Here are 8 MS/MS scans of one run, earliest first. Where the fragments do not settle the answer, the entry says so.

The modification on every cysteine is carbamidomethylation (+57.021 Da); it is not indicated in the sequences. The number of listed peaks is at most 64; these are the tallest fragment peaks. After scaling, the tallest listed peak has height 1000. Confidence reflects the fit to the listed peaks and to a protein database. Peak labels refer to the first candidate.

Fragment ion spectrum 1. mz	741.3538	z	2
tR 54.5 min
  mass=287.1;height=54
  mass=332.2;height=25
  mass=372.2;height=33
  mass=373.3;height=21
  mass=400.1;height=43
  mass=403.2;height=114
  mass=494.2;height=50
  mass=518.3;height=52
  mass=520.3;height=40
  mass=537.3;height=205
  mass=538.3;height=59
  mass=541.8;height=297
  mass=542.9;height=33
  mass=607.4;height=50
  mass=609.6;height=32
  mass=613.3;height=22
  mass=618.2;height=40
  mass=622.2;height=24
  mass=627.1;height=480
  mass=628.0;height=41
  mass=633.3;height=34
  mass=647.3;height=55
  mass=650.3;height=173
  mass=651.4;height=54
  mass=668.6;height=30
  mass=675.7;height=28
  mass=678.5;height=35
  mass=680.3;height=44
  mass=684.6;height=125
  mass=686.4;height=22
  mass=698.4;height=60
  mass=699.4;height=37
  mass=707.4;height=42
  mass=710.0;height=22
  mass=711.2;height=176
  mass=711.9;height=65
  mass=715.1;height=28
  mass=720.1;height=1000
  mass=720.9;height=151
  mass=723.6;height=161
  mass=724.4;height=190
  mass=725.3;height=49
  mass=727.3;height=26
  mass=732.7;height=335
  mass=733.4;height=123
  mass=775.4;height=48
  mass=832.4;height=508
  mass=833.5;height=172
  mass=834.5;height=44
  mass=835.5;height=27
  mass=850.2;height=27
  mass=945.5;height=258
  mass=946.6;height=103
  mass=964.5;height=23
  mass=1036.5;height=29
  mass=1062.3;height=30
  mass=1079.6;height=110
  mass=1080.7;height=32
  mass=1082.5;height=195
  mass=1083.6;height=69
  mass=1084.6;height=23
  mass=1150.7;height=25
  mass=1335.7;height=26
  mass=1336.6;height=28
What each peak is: 832.4 (y8), 627.1 (y12 2+), 732.7 (precursor-H2O 2+), 541.8 (y10 2+), 945.5 (y9), 537.3 (b5), 1082.5 (y10), 650.3 (b6), 833.5 (y8 iso1), 684.6 (y13 2+), 403.2 (y4), 1079.6 (b10), 946.6 (y9 iso1), 1083.6 (y10 iso1), 538.3 (b5 iso1), 647.3 (y6), 651.4 (b6 iso1), 287.1 (b3), 518.3 (y5), 775.4 (y7), 400.1 (b4), 707.4 (b7), 372.2 (a4), 1080.7 (b10 iso1), 1335.7 (b13), 1150.7 (b11), 332.2 (y3), 964.5 (b9)
Leading candidate: [Carbamyl]-ADGIHIGQEDANAK (probable, 85%)
Chemical formula: C60H96N20O24
Precursor mass error: +1.6 ppm
Matched intensity: 57%
Order not fixed by the main ion series: N12-A13

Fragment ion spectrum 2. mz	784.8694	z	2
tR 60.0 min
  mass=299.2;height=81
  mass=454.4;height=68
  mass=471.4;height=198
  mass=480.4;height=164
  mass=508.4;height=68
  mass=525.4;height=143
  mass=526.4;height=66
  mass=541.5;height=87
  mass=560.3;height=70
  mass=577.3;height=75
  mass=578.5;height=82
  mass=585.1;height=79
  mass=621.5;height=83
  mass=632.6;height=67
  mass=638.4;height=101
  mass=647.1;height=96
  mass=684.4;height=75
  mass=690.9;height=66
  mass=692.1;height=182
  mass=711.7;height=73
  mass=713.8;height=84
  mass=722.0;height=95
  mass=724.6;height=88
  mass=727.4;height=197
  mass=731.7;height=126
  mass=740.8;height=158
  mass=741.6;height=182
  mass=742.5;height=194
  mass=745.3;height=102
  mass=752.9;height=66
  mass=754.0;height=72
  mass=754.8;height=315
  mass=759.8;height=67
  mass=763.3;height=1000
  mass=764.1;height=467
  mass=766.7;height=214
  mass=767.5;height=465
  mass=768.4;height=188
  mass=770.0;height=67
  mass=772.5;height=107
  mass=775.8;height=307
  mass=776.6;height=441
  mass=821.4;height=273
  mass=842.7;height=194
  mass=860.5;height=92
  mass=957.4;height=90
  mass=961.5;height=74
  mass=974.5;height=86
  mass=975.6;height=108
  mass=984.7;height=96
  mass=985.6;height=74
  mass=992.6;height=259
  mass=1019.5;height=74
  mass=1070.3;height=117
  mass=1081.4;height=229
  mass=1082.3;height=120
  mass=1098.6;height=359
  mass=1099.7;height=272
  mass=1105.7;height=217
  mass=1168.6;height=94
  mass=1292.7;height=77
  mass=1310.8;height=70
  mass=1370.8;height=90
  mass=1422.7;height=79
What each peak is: 775.8 (precursor-H2O 2+), 821.4 (y7), 992.6 (y8), 1105.7 (y9), 692.1 (y11 2+ or y6), 975.6 (y8-NH3), 860.5 (b7-NH3), 974.5 (b8-NH3 or y8-H2O), 578.5 (y5), 1422.7 (b12), 577.3 (b5)
Leading candidate: GENYLK[Carbamyl]ENGTWSK (probable, 85%)
Chemical formula: C68H101N19O24
Precursor mass error: -1.6 ppm
Matched intensity: 17%
Order not fixed by the main ion series: G1-Y4, E7-N8, G9-S12

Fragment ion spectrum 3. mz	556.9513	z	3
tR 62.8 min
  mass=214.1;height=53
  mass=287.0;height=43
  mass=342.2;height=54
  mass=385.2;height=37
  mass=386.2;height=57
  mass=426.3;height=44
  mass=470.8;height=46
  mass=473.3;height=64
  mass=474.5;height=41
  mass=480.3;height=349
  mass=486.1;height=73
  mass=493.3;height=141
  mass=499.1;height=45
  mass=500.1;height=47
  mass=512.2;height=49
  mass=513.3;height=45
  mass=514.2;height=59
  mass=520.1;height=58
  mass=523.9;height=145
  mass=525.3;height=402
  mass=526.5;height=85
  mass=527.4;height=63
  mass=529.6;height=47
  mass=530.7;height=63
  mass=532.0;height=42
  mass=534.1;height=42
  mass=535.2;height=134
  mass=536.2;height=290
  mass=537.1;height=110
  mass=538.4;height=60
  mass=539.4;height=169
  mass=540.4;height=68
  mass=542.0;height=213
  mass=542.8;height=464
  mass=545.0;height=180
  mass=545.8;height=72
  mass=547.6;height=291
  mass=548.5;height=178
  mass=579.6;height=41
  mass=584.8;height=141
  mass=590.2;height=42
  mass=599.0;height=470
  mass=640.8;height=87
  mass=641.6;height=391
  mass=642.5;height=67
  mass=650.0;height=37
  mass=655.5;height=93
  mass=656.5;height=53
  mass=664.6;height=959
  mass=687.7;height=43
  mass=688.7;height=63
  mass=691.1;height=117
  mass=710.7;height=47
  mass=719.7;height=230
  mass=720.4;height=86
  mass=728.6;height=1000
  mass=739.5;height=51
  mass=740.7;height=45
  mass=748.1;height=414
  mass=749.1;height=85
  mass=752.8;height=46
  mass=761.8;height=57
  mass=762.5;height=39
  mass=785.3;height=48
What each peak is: 728.6 (y12 2+), 664.6 (y11 2+), 599.0 (y10 2+), 523.9 (y13 3+), 655.5 (y5 or y11-H2O 2+), 640.8 (b11 2+), 473.3 (b4), 342.2 (b3), 214.1 (b2)
Leading candidate: [Carbamyl]-GIQMASRLNQHGWK (likely, 70%)

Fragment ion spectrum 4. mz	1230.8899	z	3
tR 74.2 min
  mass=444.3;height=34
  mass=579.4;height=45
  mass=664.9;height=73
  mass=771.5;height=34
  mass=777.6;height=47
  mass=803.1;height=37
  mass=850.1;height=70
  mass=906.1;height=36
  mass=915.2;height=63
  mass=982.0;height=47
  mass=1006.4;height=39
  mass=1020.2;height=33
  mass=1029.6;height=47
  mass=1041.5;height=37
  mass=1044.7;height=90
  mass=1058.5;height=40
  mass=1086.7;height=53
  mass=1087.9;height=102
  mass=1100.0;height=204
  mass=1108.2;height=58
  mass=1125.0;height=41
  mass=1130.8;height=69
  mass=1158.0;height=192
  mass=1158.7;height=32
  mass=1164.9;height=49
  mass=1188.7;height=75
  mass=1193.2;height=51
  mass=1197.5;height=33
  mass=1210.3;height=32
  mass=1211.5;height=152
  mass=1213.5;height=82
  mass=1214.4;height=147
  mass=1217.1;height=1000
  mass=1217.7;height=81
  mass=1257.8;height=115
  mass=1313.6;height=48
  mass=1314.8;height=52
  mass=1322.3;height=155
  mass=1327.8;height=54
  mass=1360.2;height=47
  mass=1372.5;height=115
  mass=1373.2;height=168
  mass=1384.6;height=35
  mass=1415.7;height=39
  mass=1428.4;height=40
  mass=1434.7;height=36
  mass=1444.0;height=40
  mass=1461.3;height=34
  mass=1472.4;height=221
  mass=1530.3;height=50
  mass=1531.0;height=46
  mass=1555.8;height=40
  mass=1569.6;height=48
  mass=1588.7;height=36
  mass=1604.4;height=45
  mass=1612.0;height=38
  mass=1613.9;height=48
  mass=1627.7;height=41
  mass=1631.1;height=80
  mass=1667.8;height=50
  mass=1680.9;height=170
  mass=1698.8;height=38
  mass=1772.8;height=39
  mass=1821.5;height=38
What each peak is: no assignments
Leading candidate: no peptide assigned

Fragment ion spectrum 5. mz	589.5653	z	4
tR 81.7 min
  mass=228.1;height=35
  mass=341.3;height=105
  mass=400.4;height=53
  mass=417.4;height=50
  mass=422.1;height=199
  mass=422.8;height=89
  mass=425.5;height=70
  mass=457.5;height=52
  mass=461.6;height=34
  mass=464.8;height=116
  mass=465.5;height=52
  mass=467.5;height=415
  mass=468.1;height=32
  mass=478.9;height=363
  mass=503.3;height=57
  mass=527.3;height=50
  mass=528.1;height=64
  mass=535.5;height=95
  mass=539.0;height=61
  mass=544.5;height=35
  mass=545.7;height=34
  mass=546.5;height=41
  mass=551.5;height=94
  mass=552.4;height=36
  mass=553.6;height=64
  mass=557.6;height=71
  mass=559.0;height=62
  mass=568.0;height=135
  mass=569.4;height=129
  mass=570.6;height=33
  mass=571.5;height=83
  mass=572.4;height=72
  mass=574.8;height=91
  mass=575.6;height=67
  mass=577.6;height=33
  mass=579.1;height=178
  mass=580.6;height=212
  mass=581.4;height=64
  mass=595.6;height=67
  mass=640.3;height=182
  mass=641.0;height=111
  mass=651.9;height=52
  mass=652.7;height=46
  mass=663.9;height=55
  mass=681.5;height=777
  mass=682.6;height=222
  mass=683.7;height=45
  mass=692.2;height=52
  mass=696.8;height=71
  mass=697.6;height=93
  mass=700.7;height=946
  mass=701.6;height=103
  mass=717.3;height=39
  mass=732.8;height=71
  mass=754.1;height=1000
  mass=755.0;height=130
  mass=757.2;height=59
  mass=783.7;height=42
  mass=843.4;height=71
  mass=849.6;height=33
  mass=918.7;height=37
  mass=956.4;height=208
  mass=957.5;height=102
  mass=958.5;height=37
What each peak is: 754.1 (b12 2+), 700.7 (y13 2+), 681.5 (y6), 467.5 (y13 3+), 478.9 (b7 2+), 682.6 (y6 iso1), 956.4 (b7), 422.1 (b6 2+), 640.3 (b10 2+), 341.3 (y6 2+), 957.5 (b7 iso1), 535.5 (b13 3+), 843.4 (b6), 696.8 (b11 2+), 539.0 (y10 2+), 849.6 (y8)
Leading candidate: [Carbamyl]-YCHSHDIPIILNPAPARPLK (possible, 50%)

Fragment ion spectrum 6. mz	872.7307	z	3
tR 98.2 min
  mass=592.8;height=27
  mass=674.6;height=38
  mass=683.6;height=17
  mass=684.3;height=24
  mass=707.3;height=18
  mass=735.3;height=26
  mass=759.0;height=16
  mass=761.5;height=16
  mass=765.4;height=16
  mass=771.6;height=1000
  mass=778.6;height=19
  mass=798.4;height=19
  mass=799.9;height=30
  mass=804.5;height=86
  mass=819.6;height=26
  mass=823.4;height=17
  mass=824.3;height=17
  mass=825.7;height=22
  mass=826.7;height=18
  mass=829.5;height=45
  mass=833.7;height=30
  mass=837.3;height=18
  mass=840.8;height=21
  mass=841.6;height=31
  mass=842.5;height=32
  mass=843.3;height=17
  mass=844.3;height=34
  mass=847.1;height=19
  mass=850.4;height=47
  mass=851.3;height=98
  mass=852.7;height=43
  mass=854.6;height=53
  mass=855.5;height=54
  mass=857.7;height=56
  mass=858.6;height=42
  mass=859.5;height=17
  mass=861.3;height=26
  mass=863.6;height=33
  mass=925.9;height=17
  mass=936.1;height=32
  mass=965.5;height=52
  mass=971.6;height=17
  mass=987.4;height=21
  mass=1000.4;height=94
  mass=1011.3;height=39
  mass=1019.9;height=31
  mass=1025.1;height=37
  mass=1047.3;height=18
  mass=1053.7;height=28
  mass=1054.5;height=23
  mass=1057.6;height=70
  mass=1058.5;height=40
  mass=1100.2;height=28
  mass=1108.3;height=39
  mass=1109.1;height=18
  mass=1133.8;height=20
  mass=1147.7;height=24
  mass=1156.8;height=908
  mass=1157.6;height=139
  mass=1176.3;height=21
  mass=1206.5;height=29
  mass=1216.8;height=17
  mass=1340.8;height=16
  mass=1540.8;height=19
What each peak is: 771.6 (y19 3+), 1156.8 (y19 2+), 851.3 (y6-NH3), 1000.4 (y16 2+), 804.5 (y20 3+), 1057.6 (y17 2+), 965.5 (y7), 850.4 (y6-H2O), 936.1 (y14 2+), 987.4 (b10)
Leading candidate: FGVPTDGAEIYVTHYPCIQCCK picked at isotope +1 (confident, 99%)
Chemical formula: C115H171N29O35S3
Matched intensity: 61%
Order not fixed by the main ion series: F1-G2, P4-T5, G7-A8, E9-I10, Y11-Y15, P16-K22

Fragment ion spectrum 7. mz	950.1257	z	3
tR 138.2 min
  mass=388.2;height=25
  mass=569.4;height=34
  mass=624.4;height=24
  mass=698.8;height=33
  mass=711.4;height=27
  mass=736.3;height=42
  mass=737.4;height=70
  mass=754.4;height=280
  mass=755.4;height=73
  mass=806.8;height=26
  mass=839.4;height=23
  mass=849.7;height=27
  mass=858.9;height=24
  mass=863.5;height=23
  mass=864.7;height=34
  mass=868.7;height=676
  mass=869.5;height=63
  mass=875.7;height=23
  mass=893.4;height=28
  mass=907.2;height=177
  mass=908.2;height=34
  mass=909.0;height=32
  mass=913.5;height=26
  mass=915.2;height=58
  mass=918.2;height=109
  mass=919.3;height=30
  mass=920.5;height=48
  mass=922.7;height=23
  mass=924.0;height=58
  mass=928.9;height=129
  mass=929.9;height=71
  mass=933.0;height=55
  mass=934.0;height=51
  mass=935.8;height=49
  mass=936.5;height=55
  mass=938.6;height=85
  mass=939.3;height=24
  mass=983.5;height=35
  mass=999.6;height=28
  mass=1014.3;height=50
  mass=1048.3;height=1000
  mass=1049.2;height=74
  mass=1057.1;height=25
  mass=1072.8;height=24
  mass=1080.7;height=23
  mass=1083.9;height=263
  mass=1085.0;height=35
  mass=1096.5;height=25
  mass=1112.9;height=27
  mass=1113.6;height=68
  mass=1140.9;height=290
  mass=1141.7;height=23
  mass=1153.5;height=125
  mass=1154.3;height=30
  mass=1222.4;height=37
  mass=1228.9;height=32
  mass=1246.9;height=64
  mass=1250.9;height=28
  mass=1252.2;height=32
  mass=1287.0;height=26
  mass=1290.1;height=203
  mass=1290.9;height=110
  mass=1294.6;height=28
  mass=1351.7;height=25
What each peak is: 1048.3 (y19 2+), 868.7 (y16 2+), 1140.9 (y21 2+), 754.4 (b7), 1083.9 (y20 2+), 907.2 (y25 3+), 918.2 (y17 2+), 755.4 (b7 iso1), 1113.6 (b10), 736.3 (b7-H2O), 1222.4 (y22 2+), 569.4 (b5), 999.6 (y18 2+), 1250.9 (y23 2+), 1096.5 (b10-NH3)
Leading candidate: [Carbamyl]-SMSGYNAPYVPGWDTHGLPIETALTK (possible, 40%)

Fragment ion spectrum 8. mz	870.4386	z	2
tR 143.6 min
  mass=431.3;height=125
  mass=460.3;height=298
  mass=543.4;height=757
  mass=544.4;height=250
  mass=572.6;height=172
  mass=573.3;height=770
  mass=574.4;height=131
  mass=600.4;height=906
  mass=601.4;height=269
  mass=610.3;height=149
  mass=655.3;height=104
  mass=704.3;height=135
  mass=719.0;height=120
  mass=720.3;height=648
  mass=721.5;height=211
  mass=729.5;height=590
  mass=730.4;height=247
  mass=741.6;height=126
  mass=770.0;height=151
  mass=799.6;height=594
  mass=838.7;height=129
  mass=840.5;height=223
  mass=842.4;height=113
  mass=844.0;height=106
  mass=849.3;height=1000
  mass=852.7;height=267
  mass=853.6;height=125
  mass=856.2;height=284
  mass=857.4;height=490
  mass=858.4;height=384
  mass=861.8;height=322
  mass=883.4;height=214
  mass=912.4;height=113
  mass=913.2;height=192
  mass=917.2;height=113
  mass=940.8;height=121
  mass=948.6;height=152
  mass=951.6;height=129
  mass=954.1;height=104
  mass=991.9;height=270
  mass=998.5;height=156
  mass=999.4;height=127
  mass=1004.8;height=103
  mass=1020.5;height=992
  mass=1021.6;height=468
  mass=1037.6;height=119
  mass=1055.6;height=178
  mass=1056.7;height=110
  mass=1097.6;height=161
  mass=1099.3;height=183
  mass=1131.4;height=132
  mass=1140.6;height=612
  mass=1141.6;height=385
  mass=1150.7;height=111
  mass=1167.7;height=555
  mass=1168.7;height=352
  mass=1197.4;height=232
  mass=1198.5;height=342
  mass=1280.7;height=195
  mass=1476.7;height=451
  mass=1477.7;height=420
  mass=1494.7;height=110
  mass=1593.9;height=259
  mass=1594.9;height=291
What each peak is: 1020.5 (y9), 600.4 (y6), 573.3 (b5), 543.4 (y5), 720.3 (b6), 1140.6 (b9), 799.6 (y14 2+), 729.5 (y7), 1167.7 (y10), 857.4 (y8), 1021.6 (y9 iso1), 1141.6 (b9 iso1), 1168.7 (y10 iso1), 861.8 (precursor-H2O 2+), 460.3 (b4), 1594.9 (b14 iso1), 601.4 (y6 iso1), 1593.9 (b14), 544.4 (y5 iso1), 730.4 (y7 iso1), 1197.4 (b10), 840.5 (y8-NH3), 883.4 (b7), 721.5 (b6 iso1), 1280.7 (y11), 574.4 (b5 iso1), 1494.7 (b13)
Leading candidate: [Carbamyl]-VGMELFYQEGPSIVK (probable, 85%)
Chemical formula: C79H122N18O24S
Precursor mass error: +1.5 ppm
Matched intensity: 61%
Order not fixed by the main ion series: G2-E4, P11-I13

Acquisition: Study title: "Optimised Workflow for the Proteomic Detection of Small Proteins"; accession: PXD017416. Sample species: Bacillus subtilis subsp. subtilis str. 168. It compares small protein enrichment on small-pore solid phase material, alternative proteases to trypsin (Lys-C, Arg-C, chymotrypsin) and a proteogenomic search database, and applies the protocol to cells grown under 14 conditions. Recorded for this sample: strain: 168 trp+; material: cells; extract: Lys-C digest; method: LTQ Orbitrap Elite, CID. Peptides were generated by digestion with trypsin. Fragmentation used: CID. Fragment m/z values are accurate only to about 0.5.